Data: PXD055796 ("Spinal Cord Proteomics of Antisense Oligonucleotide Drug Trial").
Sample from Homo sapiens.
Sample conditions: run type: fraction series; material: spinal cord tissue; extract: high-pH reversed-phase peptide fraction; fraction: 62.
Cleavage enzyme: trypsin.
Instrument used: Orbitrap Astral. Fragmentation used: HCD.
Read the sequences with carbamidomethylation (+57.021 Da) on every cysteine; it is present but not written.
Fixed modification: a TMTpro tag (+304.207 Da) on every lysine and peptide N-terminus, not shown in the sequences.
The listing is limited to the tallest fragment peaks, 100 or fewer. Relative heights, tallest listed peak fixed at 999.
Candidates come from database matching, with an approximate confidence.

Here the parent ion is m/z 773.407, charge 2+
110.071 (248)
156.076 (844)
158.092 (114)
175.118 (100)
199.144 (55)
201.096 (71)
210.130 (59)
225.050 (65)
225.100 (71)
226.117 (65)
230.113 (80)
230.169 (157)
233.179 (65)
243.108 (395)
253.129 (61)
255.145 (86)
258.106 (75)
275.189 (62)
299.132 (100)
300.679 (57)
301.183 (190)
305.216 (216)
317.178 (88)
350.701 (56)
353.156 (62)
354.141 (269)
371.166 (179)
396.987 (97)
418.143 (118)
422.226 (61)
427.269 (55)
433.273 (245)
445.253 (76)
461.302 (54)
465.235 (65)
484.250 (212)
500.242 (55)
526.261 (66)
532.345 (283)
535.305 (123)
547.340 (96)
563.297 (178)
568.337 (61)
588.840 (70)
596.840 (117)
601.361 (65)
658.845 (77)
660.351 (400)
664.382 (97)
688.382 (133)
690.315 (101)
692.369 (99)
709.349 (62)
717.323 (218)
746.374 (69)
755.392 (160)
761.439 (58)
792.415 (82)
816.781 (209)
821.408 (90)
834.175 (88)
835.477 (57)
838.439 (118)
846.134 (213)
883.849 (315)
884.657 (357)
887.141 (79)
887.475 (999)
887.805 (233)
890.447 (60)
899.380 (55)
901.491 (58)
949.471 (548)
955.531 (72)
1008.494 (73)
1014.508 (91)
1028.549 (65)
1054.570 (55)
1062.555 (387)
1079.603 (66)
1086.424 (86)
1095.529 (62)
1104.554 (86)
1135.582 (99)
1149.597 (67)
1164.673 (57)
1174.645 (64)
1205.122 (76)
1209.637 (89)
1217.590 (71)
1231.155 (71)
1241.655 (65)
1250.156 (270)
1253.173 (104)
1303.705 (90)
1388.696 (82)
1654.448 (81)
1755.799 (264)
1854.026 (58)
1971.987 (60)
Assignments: 110.071 [imm(H)] | 156.076 [y1] | 225.100 [y2-18] | 243.108 [y2] | 305.216 [tag ion] | 353.156 [y3-18] | 354.141 [y3-17] | 371.166 [y3] | 433.273 [b1] | 484.250 [y4] | 532.345 [b2] | 664.382 [a3] | 692.369 [b3] | 821.408 [b4] | 949.471 [b5] | 1062.555 [b6] | 1095.529 [y9-18] | 1303.705 [b8]
ID: QVCEQLIQSH
ID confidence: 99%
Alternative assignments: none in contention
Formula: C59[13C]7H109N17[15N]2O21S | Share of listed intensity explained: 32% | Bonds covered: 9 of 9 | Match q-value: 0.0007 | Protein match: Collagen alpha-1(XIV) chain (COL14A1, Q05707) | Residues: 1622-1631 | Taxon: Homo sapiens | Measured neutral mass: 1544.799 Da | Cleavage: one end was not made by the enzyme